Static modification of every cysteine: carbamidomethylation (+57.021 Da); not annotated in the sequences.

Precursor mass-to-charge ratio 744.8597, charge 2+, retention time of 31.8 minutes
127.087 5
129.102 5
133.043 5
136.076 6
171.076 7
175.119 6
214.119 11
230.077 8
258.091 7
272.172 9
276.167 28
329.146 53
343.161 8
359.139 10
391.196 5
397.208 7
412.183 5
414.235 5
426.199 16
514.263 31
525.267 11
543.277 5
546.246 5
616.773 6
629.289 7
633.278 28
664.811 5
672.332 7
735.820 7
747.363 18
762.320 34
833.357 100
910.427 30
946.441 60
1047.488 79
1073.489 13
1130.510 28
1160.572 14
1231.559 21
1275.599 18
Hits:
1. VNDLTIAESNCPR | 0.99
Calculated monoisotopic mass: 1487.7038 Da; Explained intensity: 63%; From protein: Collagen alpha-3(VI) chain (COL6A3, P12111); Taxon: Homo sapiens; Neutral mass: 1487.705 Da; Termini: one end was not made by the enzyme; Residues the ladder does not order: V1-N2, N10-C11
Peak annotations:
- 133.043: imm C(cam)
- 175.119: y1
- 214.119: b2
- 230.077: internal-ND
- 258.091: internal-CP
- 272.172: y2
- 329.146: b3
- 343.161: internal-NDL
- 525.267: b5-H2O
- 543.277: b5
- 546.246: y4
- 633.278: y5
- 762.320: y6
- 833.357: y7
- 946.441: y8
- 1047.488: y9
- 1160.572: y10
- 1275.599: y11

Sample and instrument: The sample derives from Homo sapiens. Protease used: trypsin. Data were collected with HCD fragmentation on Orbitrap Fusion Lumos.